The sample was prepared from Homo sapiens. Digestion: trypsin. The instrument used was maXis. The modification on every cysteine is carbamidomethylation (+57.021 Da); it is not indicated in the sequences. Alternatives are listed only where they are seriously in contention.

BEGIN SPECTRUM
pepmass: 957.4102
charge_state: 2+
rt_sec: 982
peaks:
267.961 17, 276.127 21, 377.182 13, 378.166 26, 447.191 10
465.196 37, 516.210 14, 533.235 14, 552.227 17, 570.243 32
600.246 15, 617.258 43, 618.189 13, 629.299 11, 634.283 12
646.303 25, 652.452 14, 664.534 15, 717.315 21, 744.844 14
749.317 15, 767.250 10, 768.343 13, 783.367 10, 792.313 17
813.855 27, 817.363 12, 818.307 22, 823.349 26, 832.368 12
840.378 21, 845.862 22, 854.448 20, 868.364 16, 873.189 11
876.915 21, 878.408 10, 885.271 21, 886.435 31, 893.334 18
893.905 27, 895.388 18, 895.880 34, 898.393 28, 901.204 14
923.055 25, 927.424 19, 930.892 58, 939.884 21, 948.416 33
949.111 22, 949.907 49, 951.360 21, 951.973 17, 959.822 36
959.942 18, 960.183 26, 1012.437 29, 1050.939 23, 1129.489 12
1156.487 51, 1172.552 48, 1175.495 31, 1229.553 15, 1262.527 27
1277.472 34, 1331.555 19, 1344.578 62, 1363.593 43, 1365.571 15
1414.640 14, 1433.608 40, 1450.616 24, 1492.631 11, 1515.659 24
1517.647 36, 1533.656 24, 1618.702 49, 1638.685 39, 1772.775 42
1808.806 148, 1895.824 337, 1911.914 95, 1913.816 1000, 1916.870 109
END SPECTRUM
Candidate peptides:
* QFTSSTSYNRGDSTFES, probability 99%
Modified residues: none
Molecular formula: C80H116N22O33
Calculated mass: 1912.8075 Da
Error: -0.9 ppm
Matched intensity: 50%
Bond coverage: 13 of 16
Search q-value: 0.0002
Source protein: Fibrinogen alpha chain (FGA, P02671)
Residues: 582-598
Termini: one end was not made by the enzyme
Order not fixed by the main ion series: Q1-F2, S13-F15
Ion assignments: 570.243 -> y5, 898.393 -> y8, 1012.437 -> y9, 1175.495 -> y10, 1262.527 -> y11, 1363.593 -> y12, 1450.616 -> y13, 1638.685 -> y15, 377.182 -> b3, 1172.552 -> b10, 1229.553 -> b11, 1344.578 -> b12, 840.378 -> b15 2+, 1808.806 -> b16, 465.196 -> y4-H2O, 552.227 -> y5-H2O, 1433.608 -> y13-NH3, 447.191 -> b4-NH3, 533.235 -> b5-H2O, 634.283 -> b6-H2O, 1515.659 -> b14-NH3, 895.880 -> b16-H2O 2+, 948.416 -> parent-H2O 2+, 1913.816 -> parent, 378.166 -> internal-TFE